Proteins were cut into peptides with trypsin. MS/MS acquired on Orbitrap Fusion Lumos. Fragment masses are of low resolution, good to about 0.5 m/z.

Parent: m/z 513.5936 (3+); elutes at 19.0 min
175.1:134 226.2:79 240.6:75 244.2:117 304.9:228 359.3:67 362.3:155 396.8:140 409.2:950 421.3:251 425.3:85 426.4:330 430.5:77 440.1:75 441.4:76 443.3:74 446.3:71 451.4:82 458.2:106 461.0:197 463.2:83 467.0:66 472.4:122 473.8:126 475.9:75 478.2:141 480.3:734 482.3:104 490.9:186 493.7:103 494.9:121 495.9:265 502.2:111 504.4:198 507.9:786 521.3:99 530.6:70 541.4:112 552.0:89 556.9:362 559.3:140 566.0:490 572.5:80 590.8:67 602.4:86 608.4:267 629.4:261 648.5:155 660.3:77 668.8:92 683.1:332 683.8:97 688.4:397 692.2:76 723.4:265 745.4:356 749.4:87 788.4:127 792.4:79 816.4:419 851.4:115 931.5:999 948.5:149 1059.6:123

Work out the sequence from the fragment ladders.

Charge 3+ and m/z 513.5936 put the neutral mass of the precursor at 1537.759 Da.

Reading the y ions from the C-terminus, with water plus a proton (19.018) as the start:
y1 175.1: +156.1 = R
y3 409.2: +234.1 = a gap that could be A + Y, or F + S, or H + P, or M(+15.99) + S
y4 480.3: +71.1 = A
y5 608.4: +128.1 = K/Q
y6 723.4: +115.0 = D
y? 851.4: +128.0 = a gap that could be K/Q, or A + G
Whole peptide (MH+) minus the last y ion: 687.4 = residues left unassigned

b ions, from the N-terminus, starting at a proton (1.007):
b2 244.2: +243.2 = a gap that could be D + K/Q, or E + N, or G + W, or R + S
b3 359.3: +115.1 = D
b4 458.2: +98.9 = V
b5 559.3: +101.1 = T
b6 688.4: +129.1 = E
b7 745.4: +57.0 = G
b8 816.4: +71.0 = A
b9 931.5: +115.1 = D
b10 1059.6: +128.1 = K/Q

These steps get as far as {243.2}DVTEGAD(K/Q)A{234.1}R, leaving the gaps open.

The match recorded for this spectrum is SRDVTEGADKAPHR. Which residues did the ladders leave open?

243.2 = SR (calculated 243.133)
234.1 = PH (calculated 234.112)
The whole peptide comes to 1537.760 Da, against 1537.759 measured.

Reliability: 0.99
What each peak is:
* 175.1 = y1
* 409.2 = y3
* 480.3 = y4
* 240.6 = y4++
* 608.4 = y5
* 304.9 = y5++
* 723.4 = y6
* 362.3 = y6++
* 851.4 = y8
* 426.4 = y8++
* 490.9 = y9++
* 541.4 = y10++
* 590.8 = y11++
* 648.5 = y12++
* 244.2 = b2
* 359.3 = b3
* 458.2 = b4
* 559.3 = b5
* 688.4 = b6
* 745.4 = b7
* 816.4 = b8
* 931.5 = b9
* 1059.6 = b10
* 530.6 = b10++
* 566.0 = b11++
* 683.1 = b13++
* 226.2 = b2-H2O
* 441.4 = b4-NH3
* 521.3 = b10-H2O++
* 556.9 = b11-H2O++
* 507.9 = prec-H2O+++